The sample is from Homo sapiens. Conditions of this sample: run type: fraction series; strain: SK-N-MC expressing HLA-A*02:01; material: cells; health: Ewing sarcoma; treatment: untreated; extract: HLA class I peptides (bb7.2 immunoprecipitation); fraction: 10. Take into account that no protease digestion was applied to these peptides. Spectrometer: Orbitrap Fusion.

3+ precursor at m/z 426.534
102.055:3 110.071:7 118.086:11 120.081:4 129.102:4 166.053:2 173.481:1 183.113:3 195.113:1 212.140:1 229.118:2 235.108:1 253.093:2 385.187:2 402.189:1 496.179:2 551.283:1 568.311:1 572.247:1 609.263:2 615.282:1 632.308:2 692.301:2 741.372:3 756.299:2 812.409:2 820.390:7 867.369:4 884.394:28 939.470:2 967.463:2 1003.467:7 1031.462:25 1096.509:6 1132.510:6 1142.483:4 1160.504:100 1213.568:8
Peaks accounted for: 118.086 [y1] | 195.113 [b3^2] | 632.308 [b5] | 385.187 [b6^2] | 884.394 [b7] | 1031.462 [b8] | 1160.504 [b9] | 229.118 [y2-18] | 212.140 [b2-64] | 568.311 [b5-64] | 615.282 [b5-17] | 820.390 [b7-64] | 867.369 [b7-17] | 967.463 [b8-64] | 1096.509 [b9-64] | 1142.483 [b9-18] | 572.247 [b9-17^2] | 1003.467 [a8] | 1132.510 [a9] | 253.093 [internal-HD] | 496.179 [internal-NEHD] | 102.055 [immonium E] | 110.071 [immonium H] | 120.081 [immonium F]
Proposed sequence: KM[Oxidation]LNEHDFEV, probability 0.99
Modifications: oxidation on M2
Calculated mass: 1276.5758 Da